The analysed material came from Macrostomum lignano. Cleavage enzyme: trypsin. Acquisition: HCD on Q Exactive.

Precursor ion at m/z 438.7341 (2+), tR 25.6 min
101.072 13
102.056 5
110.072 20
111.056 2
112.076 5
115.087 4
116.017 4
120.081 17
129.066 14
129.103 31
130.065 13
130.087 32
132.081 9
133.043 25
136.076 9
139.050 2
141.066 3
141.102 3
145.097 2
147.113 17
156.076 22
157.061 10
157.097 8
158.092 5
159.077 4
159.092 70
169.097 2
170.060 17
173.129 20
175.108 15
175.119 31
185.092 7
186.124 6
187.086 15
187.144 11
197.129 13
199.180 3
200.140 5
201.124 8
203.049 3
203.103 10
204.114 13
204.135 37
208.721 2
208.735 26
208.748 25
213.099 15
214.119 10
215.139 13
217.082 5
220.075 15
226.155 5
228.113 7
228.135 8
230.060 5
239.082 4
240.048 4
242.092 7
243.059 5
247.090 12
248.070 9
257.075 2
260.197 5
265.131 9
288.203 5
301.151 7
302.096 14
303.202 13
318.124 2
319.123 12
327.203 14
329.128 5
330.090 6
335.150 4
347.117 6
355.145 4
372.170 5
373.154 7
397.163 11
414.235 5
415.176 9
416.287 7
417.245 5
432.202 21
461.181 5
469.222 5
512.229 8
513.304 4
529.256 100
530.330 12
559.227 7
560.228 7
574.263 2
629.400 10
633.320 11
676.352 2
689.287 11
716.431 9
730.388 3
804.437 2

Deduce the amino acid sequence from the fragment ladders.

From precursor m/z 438.7341 and charge 2+, the neutral mass comes to 875.454 Da.

y ions: C-terminus first, starting mass water plus a proton (19.018):
y1 147.113: +128.095 = K
y2 204.135: +57.022 = G
y3 303.202: +99.067 = V
y4 416.287: +113.085 = L/I
y5 530.330: +114.043 = N
y6 629.400: +99.070 = V
y7 716.431: +87.031 = S
From the final y ion to the whole peptide (MH+): 160.03 = C(+57.02)

b ladder from the N-terminus, baseline proton = 1.007:
b2 248.070: +247.063 = a gap that could be C(+57.02) + S
b4 461.181: +213.111 = a gap that could be G + R, or N + V
b5 574.263: +113.082 = L/I
End of the b ladder to MH+ - H2O: 284.19 = a gap that could be K + R

Assigned peptide C[+57.0215]SVNLVGK, theoretical mass 875.453 Da. The masses do not tell L from I, so that choice is not read from the ladders.

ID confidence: high
Explained peaks: 147.113 -> y1, 204.135 -> y2, 303.202 -> y3, 416.287 -> y4, 530.330 -> y5, 629.400 -> y6, 716.431 -> y7, 248.070 -> b2, 461.181 -> b4, 574.263 -> b5, 129.103 -> y1-H2O, 130.087 -> y1-NH3, 186.124 -> y2-H2O, 513.304 -> y5-NH3, 230.060 -> b2-H2O, 329.128 -> b3-H2O, 133.043 -> a1, 220.075 -> a2